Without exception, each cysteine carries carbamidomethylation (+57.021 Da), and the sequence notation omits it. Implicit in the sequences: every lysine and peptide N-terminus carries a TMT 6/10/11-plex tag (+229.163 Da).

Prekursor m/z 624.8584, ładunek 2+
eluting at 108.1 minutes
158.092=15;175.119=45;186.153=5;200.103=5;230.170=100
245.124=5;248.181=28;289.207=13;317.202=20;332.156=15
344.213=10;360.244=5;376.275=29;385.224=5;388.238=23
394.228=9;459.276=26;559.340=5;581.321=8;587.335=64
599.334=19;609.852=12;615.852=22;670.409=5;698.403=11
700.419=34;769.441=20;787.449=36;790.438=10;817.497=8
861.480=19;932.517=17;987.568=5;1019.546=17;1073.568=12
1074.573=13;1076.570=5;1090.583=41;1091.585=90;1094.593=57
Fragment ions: y1+ (175.119); y7+ (790.438); y8+ (861.480); y9+ (932.517); b1+ (317.202); b2+ (388.238); b3+ (459.276); b4+ (587.335); b5+ (700.419); b6+ (787.449); b8+ (987.568); y1-NH3+ (158.092); y2-NH3+ (245.124); y3-NH3+ (332.156); b6-H2O+ (769.441); a1+ (289.207); a2+ (360.244); a4+ (559.340); precursor-H2O++ (615.852); int. AQ (200.103); intact tag (230.170)
Ranking:
* SAAQLSLSSR: high
Modifications: only the fixed ones | Formula: C49[13C]4H94N15[15N]O18 | Mass error: -1.1 ppm | Explained intensity: 57% | Bond coverage: 8 of 9 | Source protein: Prostaglandin E synthase 2 (PTGES2, Q9H7Z7) | Order not fixed by the main ion series: L7-S8

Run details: The biological source of the sample is Homo sapiens. Experimental condition: material: lung tissue; clinical group: never-smoker lung adenocarcinoma without EGFR or ALK alteration; extract: tryptic peptides, high-pH reversed-phase fraction, global proteome; fraction: 21. Digestion protease: trypsin. Instrument: Q Exactive, HCD.